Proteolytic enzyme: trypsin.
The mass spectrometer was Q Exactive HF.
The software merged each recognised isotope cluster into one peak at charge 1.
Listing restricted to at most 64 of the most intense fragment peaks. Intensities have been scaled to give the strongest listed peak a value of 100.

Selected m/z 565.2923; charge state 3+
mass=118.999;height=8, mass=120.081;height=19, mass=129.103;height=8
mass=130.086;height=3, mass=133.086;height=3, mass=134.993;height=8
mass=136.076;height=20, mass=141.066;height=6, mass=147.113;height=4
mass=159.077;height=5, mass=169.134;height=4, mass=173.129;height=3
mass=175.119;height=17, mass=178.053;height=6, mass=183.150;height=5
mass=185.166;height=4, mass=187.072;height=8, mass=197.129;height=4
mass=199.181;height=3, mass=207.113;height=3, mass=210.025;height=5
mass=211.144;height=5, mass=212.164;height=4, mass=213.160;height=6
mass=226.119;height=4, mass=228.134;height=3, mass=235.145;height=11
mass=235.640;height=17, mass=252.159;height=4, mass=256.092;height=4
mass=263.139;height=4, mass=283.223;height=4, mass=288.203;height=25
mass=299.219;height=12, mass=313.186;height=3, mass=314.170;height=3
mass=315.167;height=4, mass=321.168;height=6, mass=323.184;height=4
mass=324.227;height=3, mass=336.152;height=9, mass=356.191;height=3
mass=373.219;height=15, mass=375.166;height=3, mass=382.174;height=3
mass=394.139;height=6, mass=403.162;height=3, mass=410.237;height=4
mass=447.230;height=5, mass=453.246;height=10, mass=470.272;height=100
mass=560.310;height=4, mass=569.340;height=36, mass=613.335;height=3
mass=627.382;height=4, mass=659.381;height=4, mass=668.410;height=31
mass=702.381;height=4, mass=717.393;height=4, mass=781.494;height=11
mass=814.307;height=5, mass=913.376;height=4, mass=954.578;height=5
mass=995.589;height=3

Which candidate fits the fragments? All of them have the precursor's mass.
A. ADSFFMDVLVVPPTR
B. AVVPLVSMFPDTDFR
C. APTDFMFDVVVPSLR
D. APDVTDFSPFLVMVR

A

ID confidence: 99%
Fragment assignments: {"175.119": "y1", "373.219": "y3", "470.272": "y4", "235.640": "y4++", "569.340": "y5", "668.410": "y6", "781.494": "y7", "995.589": "y9", "187.072": "b2", "814.307": "b7", "913.376": "b8", "356.191": "y3-NH3", "453.246": "y4-NH3", "256.092": "b3-H2O", "403.162": "b4-H2O", "159.077": "a2", "169.134": "VP-CO internal", "185.166": "VL-CO internal", "197.129": "VP internal", "213.160": "VL internal", "382.174": "SFF internal", "120.081": "immonium F"}